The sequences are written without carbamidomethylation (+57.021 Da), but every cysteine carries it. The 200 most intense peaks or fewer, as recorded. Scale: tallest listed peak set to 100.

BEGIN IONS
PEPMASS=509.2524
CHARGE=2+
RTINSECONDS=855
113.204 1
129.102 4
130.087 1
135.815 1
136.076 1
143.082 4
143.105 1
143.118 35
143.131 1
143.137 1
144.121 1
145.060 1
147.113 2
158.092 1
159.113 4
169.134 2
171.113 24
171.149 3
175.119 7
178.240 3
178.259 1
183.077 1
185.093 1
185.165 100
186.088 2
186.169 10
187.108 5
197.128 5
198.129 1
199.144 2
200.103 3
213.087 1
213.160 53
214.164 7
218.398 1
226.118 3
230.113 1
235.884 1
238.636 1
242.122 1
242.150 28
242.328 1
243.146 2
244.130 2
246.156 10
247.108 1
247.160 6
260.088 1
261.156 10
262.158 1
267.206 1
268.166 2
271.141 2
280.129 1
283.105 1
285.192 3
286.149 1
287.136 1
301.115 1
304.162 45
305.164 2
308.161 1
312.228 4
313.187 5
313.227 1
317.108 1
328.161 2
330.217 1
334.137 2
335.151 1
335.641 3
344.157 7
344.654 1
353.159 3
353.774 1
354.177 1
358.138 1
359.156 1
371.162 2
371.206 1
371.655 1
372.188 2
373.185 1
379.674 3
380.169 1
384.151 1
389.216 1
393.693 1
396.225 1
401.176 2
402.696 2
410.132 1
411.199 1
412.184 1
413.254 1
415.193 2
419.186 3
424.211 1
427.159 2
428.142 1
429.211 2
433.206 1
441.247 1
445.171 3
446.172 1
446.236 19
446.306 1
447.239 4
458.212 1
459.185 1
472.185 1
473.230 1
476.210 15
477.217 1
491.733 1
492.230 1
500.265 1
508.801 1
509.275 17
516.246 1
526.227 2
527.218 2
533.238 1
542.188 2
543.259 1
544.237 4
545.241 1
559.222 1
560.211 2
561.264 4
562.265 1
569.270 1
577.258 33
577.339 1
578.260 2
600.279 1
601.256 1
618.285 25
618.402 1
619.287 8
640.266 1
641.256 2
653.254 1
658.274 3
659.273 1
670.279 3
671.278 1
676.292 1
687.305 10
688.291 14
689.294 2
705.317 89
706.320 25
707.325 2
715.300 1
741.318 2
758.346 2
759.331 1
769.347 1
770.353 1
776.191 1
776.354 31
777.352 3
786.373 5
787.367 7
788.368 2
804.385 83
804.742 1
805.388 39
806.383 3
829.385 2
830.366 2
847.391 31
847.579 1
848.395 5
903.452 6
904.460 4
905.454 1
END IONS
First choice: GLAAQTGDER [firm]
Intensity explained: 44%
Cleavages seen: 8 of 9
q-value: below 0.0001
Neutral mass: 1016.490 Da
Fragment annotation: 143.082 [internal-AA], 143.118 [a2], 144.121 [a2 iso1], 158.092 [y1-NH3], 171.113 [b2], 175.119 [y1], 200.103 [internal-AQ], 230.113 [internal-QT], 242.150 [b3], 271.141 [internal-AAQ], 280.129 [y5-H2O++], 285.192 [a4], 286.149 [y2-H2O], 287.136 [y2-NH3], 304.162 [y2], 305.164 [y2 iso1], 313.187 [b4], 344.157 [y6-H2O++], 353.159 [y6++], 372.188 [internal-AAQT], 379.674 [y7-H2O++], 380.169 [y7-NH3++], 401.176 [y3-H2O], 413.254 [a5], 415.193 [y8-H2O++], 419.186 [y3], 441.247 [b5], 459.185 [y4-NH3], 476.210 [y4], 477.217 [y4 iso1], 577.258 [y5], 578.260 [y5 iso1], 687.305 [y6-H2O], 688.291 [y6-NH3], 689.294 [y6-NH3 iso1], 705.317 [y6], 706.320 [y6 iso1], 707.325 [y6 iso2], 758.346 [y7-H2O], 759.331 [y7-NH3], 776.354 [y7], 777.352 [y7 iso1], 829.385 [y8-H2O], 830.366 [y8-NH3], 847.391 [y8], 848.395 [y8 iso1]
Probably co-isolated: LVVSGDGQNK (2+), giving 147.113 [y1], 213.160 [b2], 261.156 [y2], 312.228 [b3], 389.216 [y3], 446.236 [y4], 561.264 [y5], 618.285 [y6], 804.385 [y8], 903.452 [y9]

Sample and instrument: Sample species: Moorella thermoacetica ATCC 39073. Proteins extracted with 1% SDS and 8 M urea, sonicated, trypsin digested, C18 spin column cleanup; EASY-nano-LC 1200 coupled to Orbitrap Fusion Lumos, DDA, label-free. Experimental condition: strain: ATCC 39073. The protease here was trypsin. Measured on Orbitrap Fusion Lumos (HCD).